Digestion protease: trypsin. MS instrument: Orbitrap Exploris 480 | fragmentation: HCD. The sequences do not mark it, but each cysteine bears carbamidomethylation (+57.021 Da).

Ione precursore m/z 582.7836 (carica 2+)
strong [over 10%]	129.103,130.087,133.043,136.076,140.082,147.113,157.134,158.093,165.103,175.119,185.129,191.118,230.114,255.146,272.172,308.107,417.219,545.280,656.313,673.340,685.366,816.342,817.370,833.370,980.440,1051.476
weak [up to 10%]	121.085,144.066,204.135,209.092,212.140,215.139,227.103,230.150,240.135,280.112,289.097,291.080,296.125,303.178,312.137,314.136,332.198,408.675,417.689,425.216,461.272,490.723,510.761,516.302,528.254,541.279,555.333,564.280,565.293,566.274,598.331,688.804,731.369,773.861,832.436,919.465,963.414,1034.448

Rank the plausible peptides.
IAFCQQNQR
Probability correct: 0.99

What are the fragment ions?
C(cam) immonium (133.043) | a2+ (157.134) | y1-NH3+ (158.093) | y1+ (175.119) | b2+ (185.129) | FC-CO internal (280.112) | CQ internal (289.097) | y2+ (303.178) | FC internal (308.107) | b3+ (332.198) | y6-NH3++ (408.675) | y3+ (417.219) | y7++ (490.723) | y4-NH3+ (528.254) | y4+ (545.280) | y5-NH3+ (656.313) | y5+ (673.340) | y6-NH3+ (816.342) | y6+ (833.370) | y7-NH3+ (963.414) | y7+ (980.440) | y8-NH3+ (1034.448) | y8+ (1051.476)

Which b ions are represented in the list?
b2 and b3.

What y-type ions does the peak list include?
y1, y2, y3, y4, y5, y6, y7 and y8.

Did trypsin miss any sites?
No missed sites.

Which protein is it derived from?
Luciferin 4-monooxygenase (A0A8R2M2X3), residues 112 to 120 (not unique: other genes encoding it, 1).